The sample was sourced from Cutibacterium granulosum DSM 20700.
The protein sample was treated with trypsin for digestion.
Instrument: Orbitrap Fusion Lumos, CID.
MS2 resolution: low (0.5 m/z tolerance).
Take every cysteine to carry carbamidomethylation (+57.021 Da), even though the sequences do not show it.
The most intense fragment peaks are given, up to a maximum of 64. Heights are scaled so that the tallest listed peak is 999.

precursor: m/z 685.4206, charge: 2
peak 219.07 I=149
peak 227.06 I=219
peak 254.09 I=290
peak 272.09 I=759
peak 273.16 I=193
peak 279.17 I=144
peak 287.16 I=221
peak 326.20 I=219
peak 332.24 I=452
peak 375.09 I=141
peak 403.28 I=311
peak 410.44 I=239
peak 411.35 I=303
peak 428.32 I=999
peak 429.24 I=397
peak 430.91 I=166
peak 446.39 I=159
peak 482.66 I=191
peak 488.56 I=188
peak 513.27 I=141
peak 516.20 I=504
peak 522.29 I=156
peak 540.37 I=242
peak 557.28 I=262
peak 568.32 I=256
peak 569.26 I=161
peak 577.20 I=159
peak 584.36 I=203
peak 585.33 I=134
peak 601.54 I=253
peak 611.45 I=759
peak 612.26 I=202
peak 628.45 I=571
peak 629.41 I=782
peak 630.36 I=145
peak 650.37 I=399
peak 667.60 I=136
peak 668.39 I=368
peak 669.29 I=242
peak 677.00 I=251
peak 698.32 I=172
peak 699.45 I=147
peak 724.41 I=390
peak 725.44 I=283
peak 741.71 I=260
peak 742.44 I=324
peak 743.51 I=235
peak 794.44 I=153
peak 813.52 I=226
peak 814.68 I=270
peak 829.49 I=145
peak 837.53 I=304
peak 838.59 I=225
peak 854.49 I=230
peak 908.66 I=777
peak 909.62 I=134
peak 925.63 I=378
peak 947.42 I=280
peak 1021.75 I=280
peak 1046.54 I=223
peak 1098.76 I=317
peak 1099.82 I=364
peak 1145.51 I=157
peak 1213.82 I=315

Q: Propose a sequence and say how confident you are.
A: FAILALLAERPR
Probability correct: 0.99

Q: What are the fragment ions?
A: b_2 at 219.07; y_2 at 272.09; b_3 at 332.24; y_3-H2O at 410.44; y_3 at 428.32; y_3 M+1 at 429.24; b_5 at 516.20; y_4-NH3 at 540.37; y_4 at 557.28; b_6-H2O or y_5-NH3 at 611.45; y_5 at 628.45; b_6 at 629.41; b_6 M+1 at 630.36; y_6 at 741.71; b_7 at 742.44; b_8 at 813.52; y_7 at 854.49; y_8 at 925.63; y_9-NH3 at 1021.75; b_10 at 1098.76